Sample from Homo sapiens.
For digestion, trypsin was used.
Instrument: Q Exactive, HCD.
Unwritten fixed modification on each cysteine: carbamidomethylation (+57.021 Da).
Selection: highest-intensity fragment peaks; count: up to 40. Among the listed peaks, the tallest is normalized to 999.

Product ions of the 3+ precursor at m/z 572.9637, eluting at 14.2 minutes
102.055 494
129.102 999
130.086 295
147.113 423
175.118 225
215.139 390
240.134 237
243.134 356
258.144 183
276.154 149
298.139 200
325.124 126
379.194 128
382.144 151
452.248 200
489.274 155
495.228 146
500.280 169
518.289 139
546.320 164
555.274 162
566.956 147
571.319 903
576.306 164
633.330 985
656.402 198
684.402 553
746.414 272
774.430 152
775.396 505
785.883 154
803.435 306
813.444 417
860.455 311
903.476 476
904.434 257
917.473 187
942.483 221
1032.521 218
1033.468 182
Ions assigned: 129.10 (y1-H2O); 571.32 (b5); 684.40 (b6); 775.40 (y6); 102.06 (a1); 147.11 (y1); 813.44 (b7); 215.14 (internal TL); 243.13 (internal LE); 130.09 (y1-NH3); 904.43 (y7); 942.48 (b8); 656.40 (a6); 1033.47 (y8); 500.28 (b4); 785.88 (b13^2+); 566.96 (prec-H2O^3+); 518.29 (y4); 379.19 (y6-H2O^2+)
Best candidate: ERTLALEEEQKQDK [99%]
PTMs: none
Share of listed intensity explained: 57%
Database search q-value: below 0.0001
Protein: Protein-cysteine N-palmitoyltransferase HHAT-like protein (HHATL, Q9HCP6)
Position in protein: 487-500
Neutral mass: 1715.869 Da